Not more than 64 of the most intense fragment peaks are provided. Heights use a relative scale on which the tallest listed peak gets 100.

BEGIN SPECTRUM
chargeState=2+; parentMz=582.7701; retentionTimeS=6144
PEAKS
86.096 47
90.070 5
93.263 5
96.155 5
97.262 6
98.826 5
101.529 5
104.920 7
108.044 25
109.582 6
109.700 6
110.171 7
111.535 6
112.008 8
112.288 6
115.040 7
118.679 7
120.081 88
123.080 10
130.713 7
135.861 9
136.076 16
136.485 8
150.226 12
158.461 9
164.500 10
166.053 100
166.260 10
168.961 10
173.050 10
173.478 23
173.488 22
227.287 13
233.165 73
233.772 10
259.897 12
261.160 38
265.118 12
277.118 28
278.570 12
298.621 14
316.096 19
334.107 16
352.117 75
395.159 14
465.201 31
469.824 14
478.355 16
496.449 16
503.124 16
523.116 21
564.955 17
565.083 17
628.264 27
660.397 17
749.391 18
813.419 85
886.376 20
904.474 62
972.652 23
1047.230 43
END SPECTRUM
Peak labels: {"y1": 166.053, "y3": 352.117, "y4": 465.201, "y5": 628.264, "b2": 261.160, "b6": 813.419, "y3-H2O": 334.107, "a2": 233.165, "int(FE)": 277.118, "imm. L/I": 86.096, "imm. F": 120.081, "imm. Y": 136.076}
First choice: FLFEYIGEM(+15.99)
Probability correct: 0.98
Elemental formula: C56H77N9O16S
Calculated monoisotopic mass: 1163.5209 Da
Intensity explained: 48%
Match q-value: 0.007
Protein: Splicing factor 3B subunit 1 (SF3B1, O75533)
Observed mass: 1163.526 Da
Order taken from the database: F1-L2, F3-E4, G7-E8

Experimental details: Species of origin: Homo sapiens. Conditions of this sample: run type: fraction series; strain: SK-N-MC expressing HLA-A*02:01; material: cells; health: Ewing sarcoma; treatment: untreated; extract: HLA class I peptides (bb7.2 immunoprecipitation); fraction: 7. Digestion: none; peptides measured without protease treatment. The instrument in this experiment was Orbitrap Fusion.